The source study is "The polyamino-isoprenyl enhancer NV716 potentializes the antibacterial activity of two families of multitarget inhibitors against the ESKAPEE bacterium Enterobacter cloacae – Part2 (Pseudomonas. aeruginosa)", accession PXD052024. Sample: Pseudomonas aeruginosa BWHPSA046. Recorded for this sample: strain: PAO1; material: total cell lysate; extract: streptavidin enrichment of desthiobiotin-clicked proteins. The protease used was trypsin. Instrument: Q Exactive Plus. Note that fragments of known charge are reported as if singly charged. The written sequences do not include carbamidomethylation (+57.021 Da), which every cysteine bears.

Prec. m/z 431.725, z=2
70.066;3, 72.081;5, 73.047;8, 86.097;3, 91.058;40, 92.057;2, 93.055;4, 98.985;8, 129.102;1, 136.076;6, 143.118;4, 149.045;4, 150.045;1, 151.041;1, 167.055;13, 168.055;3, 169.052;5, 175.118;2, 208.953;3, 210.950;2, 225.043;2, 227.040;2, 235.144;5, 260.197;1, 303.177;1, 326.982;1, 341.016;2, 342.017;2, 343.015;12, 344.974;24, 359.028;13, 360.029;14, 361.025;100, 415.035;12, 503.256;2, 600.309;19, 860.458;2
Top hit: VYPAEQR
How sure: 90%
Alternative assignments: none close
Elemental formula: C38H59N11O12
Monoisotopic mass: 861.4345 Da
Bonds covered: 4 of 6
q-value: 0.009
Source protein: Methyl-accepting chemotaxis protein Aer (aer, Q9I3F6)
Position in protein: 13-19
Taxon: Pseudomonas aeruginosa
Precursor neutral mass: 861.435 Da
Order not fixed by the main ion series: V1-Y2, A4-E5
Matched peaks:
70.066;3 <Imm-P>, 72.081;5 <Imm-V>, 73.047;8 <?>, 86.097;3 <?>, 91.058;40 <?>, 92.057;2 <?>, 93.055;4 <?>, 98.985;8 <?>, 129.102;1 <?>, 136.076;6 <Imm-Y>, 143.118;4 <?>, 149.045;4 <?>, 150.045;1 <?>, 151.041;1 <?>, 167.055;13 <?>, 168.055;3 <?>, 169.052;5 <?>, 175.118;2 <y1>, 208.953;3 <?>, 210.950;2 <?>, 225.043;2 <?>, 227.040;2 <?>, 235.144;5 <a2>, 260.197;1 <?>, 303.177;1 <y2>, 326.982;1 <?>, 341.016;2 <?>, 342.017;2 <?>, 343.015;12 <?>, 344.974;24 <?>, 359.028;13 <?>, 360.029;14 <?>, 361.025;100 <?>, 415.035;12 <?>, 503.256;2 <y4>, 600.309;19 <y5>, 860.458;2 <?>